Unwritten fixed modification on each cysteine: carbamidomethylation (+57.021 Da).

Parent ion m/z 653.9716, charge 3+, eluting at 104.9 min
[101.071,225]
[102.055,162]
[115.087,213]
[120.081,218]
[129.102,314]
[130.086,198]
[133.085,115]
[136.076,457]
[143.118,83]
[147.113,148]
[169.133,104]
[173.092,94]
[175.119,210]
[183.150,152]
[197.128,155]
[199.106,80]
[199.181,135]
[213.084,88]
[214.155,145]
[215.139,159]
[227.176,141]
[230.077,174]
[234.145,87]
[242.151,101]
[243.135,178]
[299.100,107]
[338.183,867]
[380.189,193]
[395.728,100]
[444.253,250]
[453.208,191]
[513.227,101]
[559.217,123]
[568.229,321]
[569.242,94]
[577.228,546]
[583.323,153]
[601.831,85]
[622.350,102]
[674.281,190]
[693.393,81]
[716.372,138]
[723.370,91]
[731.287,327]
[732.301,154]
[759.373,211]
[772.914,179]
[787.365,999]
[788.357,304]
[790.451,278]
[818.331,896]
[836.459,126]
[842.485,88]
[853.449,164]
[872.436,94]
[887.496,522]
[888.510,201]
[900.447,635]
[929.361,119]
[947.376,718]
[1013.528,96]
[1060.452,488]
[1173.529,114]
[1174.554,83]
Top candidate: (+27.99)-GTM(+15.99)KDPIIIESYDDYR - 75%; else GT(+27.99)M(+15.99)KDPIIIESYDDYR - 5%
Fragment assignments for the first candidate:
- 102.055: immonium E
- 136.076: immonium Y
- 175.119: y1
- 199.181: int. II-CO
- 215.139: int. IE-CO
- 227.176: int. II
- 243.135: int. IE
- 338.183: y2
- 453.208: y3
- 513.227: b5-CH4SO
- 559.217: b5-H2O
- 568.229: y4
- 577.228: b5
- 674.281: b6
- 723.370: b7-CH4SO
- 731.287: y5
- 759.373: a7
- 787.365: b7
- 818.331: y6
- 900.447: b8
- 929.361: y7-H2O
- 947.376: y7
- 1013.528: b9
- 1060.452: y8
- 1173.529: y9

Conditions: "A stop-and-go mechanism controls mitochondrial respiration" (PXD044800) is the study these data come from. Material from Saccharomyces cerevisiae was analysed. Recorded for this sample: material: mitochondria. Enzyme used for proteolysis: trypsin. MS/MS acquired on Orbitrap Exploris 480.